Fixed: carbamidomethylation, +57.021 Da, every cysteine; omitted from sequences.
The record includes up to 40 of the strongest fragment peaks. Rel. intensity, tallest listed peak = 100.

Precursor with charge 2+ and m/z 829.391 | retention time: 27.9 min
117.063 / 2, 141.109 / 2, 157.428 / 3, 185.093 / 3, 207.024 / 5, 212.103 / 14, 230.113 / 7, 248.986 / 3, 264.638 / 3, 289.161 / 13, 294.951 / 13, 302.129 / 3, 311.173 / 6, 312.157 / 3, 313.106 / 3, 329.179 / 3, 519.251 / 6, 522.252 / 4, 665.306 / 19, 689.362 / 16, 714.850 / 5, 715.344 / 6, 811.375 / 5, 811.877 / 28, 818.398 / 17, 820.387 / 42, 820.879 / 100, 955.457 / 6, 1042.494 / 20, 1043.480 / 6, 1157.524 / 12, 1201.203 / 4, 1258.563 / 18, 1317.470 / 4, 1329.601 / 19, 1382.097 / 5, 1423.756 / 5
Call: QTVATDSHEGLTENR 99%
Mods: none; Molecular formula: C66H108N22O28; From protein: DNA polymerase iota (POLI, Q9UNA4); Location: 679-693; Protein's organism: Homo sapiens
Peaks accounted for: 212.103 is b2-H2O, 230.113 is b2, 289.161 is y2, 311.173 is b3-H2O, 312.157 is b3-NH3, 329.179 is b3, 519.251 is y4, 665.306 is y12++, 689.362 is y6, 818.398 is y7, 820.387 is p-H2O++, 820.879 is p-NH3++, 955.457 is y8, 1042.494 is y9, 1157.524 is y10, 1258.563 is y11, 1329.601 is y12

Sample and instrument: The sample material stems from Homo sapiens. Digestion: trypsin. The fragments were produced by HCD.